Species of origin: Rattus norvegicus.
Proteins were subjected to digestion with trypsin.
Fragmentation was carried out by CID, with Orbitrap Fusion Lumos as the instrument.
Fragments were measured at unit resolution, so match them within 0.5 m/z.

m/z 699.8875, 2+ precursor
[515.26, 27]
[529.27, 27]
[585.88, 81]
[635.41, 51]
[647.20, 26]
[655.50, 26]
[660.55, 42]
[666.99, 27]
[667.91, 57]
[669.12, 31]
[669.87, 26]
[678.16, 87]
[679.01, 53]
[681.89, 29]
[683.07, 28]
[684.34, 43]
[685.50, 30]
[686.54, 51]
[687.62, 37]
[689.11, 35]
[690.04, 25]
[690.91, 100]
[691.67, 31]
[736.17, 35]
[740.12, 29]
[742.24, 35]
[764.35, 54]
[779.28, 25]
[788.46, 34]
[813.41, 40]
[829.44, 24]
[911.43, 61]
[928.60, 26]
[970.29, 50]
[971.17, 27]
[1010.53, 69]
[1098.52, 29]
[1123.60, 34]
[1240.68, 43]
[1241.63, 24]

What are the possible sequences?
(+229.16)-ANWYFVLTR
Confidence: secure

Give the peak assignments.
{"prec-H2O 2+": 690.91, "b6": 1010.53, "b5": 911.43, "b4": 764.35, "y5": 635.41, "b7": 1123.60, "y8": 1098.52}